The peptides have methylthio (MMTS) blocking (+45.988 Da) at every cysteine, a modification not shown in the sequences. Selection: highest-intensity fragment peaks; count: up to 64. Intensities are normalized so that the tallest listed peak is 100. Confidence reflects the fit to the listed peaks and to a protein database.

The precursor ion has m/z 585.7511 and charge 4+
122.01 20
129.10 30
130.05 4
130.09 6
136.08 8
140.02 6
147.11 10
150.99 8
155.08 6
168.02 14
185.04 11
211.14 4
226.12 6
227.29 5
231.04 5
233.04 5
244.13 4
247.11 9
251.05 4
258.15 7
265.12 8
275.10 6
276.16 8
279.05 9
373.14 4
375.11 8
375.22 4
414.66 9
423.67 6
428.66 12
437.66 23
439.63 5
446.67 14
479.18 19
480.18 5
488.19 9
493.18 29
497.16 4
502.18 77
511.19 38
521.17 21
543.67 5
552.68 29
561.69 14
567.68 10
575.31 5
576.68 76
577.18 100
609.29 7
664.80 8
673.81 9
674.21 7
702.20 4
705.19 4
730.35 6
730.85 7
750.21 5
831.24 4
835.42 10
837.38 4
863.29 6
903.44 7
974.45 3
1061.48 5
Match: ECCDKPLLEK[Formyl]SHCIAEVEK
P(correct): 40%
Measured neutral mass: 2338.975 Da
What each peak is: y1-H2O (129.10) | y1-NH3 (130.09) | y1 (147.11) | a2 (251.05) | y2-H2O (258.15) | y2 (276.16) | b2 (279.05) | y3 (375.22) | y5 (575.31) | y10(2+) (609.29) | y11-H2O(2+) (664.80) | y11(2+) (673.81) | y12(2+) (730.35) | y12(2+) M+1 (730.85) | b6-H2O (750.21) | y14(2+) (835.42) | y7 (837.38) | b7-H2O (863.29) | y8 (974.45) | y9 (1061.48)

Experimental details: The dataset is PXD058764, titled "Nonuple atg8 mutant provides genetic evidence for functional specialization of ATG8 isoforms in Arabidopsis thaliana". Taxonomy: Arabidopsis thaliana. The sample: strain: Col-0; material: seedlings, 7-day-old; extract: streptavidin pull-down of biotinylated proteins, on-bead trypsin digest. enzyme=trypsin. Fragmentation by HCD; spectra measured on Orbitrap Exploris 480.